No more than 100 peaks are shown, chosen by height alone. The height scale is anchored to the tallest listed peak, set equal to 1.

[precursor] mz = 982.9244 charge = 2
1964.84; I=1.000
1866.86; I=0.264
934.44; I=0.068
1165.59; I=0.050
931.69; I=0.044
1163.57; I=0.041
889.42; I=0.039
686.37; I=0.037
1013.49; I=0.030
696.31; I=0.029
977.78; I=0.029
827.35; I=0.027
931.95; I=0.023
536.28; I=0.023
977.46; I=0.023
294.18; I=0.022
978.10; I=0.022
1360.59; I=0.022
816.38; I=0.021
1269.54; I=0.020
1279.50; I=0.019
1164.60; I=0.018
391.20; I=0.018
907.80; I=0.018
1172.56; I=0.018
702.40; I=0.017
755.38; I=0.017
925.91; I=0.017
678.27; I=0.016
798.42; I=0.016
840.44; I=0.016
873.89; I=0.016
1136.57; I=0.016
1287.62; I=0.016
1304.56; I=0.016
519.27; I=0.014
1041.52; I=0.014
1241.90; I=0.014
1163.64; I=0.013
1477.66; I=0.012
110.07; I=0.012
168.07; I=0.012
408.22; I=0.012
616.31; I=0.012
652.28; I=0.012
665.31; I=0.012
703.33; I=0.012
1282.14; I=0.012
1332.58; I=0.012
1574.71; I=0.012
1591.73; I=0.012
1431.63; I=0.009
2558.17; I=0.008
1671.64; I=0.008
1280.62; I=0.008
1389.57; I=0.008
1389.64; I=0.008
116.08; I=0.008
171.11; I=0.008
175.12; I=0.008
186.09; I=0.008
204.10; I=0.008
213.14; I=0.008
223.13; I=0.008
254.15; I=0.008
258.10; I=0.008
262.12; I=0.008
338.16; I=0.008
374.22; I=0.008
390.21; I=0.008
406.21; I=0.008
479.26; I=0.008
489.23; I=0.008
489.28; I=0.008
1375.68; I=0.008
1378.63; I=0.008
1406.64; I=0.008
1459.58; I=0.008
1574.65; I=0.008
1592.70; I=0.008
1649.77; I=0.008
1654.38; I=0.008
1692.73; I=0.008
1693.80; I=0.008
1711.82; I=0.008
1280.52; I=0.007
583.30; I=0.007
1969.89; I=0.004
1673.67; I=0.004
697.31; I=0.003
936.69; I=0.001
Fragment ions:
1964.84 p
686.37 b6
696.31 y6
827.35 y7
536.28 y5
294.18 y2
1269.54 b11
1279.50 y11
391.20 y3-NH3
755.38 b7-H3PO4
408.22 y3
1671.64 b15
390.21 y3-H2O
479.26 y4
697.31 y6 isotope
Sequences that fit:
  AFPRVDS[Phospho]EGVMC[Carbamidomethyl]GANFK (confidence 90%)
Mods: phosphorylation on S7 and carbamidomethylation on C12
Mass error: +1.1 ppm
Explained intensity: 49%
Cleavages seen: 7 of 16
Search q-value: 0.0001

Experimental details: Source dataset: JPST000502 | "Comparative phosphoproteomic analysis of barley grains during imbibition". Conditions of this sample: organism: Hordeum vulgare; strain: Golden Promise; material: embryo; extract: phosphopeptide enrichment (HAMMOC, titania). Digestion enzyme: trypsin. MS/MS acquired on TripleTOF 5600.